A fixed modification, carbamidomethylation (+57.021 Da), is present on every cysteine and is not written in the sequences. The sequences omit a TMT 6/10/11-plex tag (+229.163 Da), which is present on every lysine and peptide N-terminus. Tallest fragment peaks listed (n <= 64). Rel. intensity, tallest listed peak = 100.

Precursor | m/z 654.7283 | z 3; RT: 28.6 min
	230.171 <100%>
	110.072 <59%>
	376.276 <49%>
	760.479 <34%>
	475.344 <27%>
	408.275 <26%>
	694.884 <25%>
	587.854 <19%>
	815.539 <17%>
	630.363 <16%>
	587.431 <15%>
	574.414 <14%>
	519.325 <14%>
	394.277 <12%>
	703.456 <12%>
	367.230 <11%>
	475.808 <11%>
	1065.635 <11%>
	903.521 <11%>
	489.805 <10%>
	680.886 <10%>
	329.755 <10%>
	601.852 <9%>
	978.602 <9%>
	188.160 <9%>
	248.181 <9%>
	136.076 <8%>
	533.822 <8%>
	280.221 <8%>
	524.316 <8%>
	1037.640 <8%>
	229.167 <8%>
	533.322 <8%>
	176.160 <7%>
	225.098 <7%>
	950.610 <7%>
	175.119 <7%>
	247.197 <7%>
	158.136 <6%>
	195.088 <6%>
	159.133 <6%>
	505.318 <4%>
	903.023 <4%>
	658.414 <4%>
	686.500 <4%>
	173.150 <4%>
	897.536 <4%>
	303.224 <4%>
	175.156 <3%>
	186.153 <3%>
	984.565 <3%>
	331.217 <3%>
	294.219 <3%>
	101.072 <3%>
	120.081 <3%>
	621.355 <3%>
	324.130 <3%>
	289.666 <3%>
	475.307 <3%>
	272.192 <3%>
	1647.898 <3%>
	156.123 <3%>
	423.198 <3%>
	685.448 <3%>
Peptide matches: {"KVEYSHGEVVK": 0.99}
Elemental formula: C81[13C]12H151N18[15N]3O24
Calculated mass: 1961.1554 Da
Backbone bonds with an ion: 10 of 10
From protein: Complement factor H (Cfh, P06909)
Annotated peaks:
110.072  imm. H
136.076  imm. Y
195.088  int HG
225.098  int SH
230.171  cleaved tag
294.219  b1^2+
324.130  int HGE
376.276  y1
408.275  b3^2+
423.198  int HGEV
475.344  y2
489.805  b4^2+
524.316  b5-H2O^2+
533.322  b5^2+
533.822  b5^2+ isotope
574.414  y3
587.431  b1
601.852  b6^2+
621.355  b7-H2O^2+
630.363  b7^2+
685.448  y4-H2O
686.500  b2
694.884  b8^2+
703.456  y4
760.479  y5
815.539  b3
897.536  y6
950.610  a4
978.602  b4
984.565  y7
1037.640  a5
1065.635  b5

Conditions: Source organism: Mus musculus. Experimental condition: material: skeletal muscle. Digest: trypsin. The measurements were made on Q Exactive HF.